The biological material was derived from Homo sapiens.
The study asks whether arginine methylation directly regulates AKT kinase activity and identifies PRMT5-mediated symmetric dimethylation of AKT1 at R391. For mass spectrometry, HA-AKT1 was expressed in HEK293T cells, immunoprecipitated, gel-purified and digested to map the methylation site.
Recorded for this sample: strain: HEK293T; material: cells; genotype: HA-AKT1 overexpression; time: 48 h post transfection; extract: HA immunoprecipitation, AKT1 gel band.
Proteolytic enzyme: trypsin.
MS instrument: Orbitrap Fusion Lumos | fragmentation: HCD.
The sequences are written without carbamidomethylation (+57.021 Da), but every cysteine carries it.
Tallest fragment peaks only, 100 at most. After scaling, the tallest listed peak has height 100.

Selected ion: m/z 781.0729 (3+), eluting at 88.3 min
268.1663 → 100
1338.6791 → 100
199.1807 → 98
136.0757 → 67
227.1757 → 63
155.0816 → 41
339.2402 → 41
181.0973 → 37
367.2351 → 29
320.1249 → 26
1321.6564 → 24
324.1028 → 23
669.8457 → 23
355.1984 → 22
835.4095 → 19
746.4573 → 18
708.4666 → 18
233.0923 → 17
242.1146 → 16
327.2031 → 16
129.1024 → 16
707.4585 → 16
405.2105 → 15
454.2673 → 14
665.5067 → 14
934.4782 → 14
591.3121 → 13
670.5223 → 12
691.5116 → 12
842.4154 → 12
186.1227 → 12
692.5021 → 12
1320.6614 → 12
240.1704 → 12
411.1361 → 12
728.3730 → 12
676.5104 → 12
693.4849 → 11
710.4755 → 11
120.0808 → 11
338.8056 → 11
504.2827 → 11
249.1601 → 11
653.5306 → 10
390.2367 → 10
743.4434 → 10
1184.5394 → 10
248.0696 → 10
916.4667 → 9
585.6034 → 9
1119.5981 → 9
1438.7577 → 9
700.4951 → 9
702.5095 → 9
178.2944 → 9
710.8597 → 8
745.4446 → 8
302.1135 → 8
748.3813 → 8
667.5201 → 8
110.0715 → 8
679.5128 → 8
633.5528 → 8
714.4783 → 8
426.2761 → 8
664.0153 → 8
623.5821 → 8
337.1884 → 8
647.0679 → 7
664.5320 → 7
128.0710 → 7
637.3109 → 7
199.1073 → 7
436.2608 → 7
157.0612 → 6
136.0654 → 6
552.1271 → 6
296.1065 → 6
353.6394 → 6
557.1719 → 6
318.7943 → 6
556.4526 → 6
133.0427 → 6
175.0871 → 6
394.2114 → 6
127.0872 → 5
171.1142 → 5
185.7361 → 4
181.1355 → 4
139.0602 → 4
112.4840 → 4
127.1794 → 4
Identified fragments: 405.2105 y5, 504.2827 y6 +V, 591.3121 y7 +S, 728.3730 y8 +H, 842.4154 y9 +N, 1338.6791 y14, 669.8457 y14++, 227.1757 b2 +II, 390.2367 b3 +Y, 637.3109 b5 +CS, 1320.6614 y14-H2O, 1321.6564 y14-NH3, 710.8597 y15-NH3++, 199.1807 a2, 242.1146 internal-SPG, 268.1663 internal-PGL, 355.1984 internal-SPGL, 367.2351 internal-PGLV, 411.1361 internal-YCS, 110.0715 Imm-H, 133.0427 Imm-C(cam), 136.0757 Imm-Y
Call: IIYCSPGLVPTANLNHSVGKGGS, probability 0.90
Chemical formula: C102H165N29O32S | Monoisotopic mass: 2340.1896 Da | Intensity explained: 46% | Bond coverage: 9 of 22 | Protein's organism: Homo sapiens | Specificity: one end was not made by the enzyme